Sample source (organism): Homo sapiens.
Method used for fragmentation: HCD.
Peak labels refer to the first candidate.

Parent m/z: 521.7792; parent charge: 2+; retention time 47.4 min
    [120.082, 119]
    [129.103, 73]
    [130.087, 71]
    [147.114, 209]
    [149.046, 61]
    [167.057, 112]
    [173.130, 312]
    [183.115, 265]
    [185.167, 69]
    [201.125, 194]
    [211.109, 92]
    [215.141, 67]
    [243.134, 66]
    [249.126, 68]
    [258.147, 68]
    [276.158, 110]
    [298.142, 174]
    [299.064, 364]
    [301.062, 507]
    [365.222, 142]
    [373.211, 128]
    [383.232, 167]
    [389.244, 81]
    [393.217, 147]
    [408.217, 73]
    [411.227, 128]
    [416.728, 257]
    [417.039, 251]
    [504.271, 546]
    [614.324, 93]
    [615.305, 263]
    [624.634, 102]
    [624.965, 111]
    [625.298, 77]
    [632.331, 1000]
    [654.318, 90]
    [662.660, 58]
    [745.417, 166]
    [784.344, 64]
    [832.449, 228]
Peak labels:
129.103 → y1-H2O
130.087 → y1-NH3
147.114 → y1
173.130 → internal SL-CO
183.115 → a2
201.125 → internal SL
211.109 → b2
215.141 → internal LE-CO
243.134 → internal LE
258.147 → y2-H2O
276.158 → y2
298.142 → b3
373.211 → y6++
383.232 → a4
389.244 → y3
393.217 → b4-H2O
408.217 → y7-NH3++
411.227 → b4
416.728 → y7++
504.271 → y4
614.324 → y5-H2O
615.305 → y5-NH3
632.331 → y5
654.318 → b6
745.417 → y6
832.449 → y7
Candidates, best first:
* (-17.03)-QVSLQDLEK	99%
Mods: cyclisation to pyroglutamate on the N-terminus
Mass error: +9.2 ppm
Bond coverage: 7 of 8
Protein match: Nuclease EXOG, mitochondrial (EXOG, Q9Y2C4)
Position in protein: 266-274
Neutral mass: 1041.544 Da
Stretches of unproven order: Q1-V2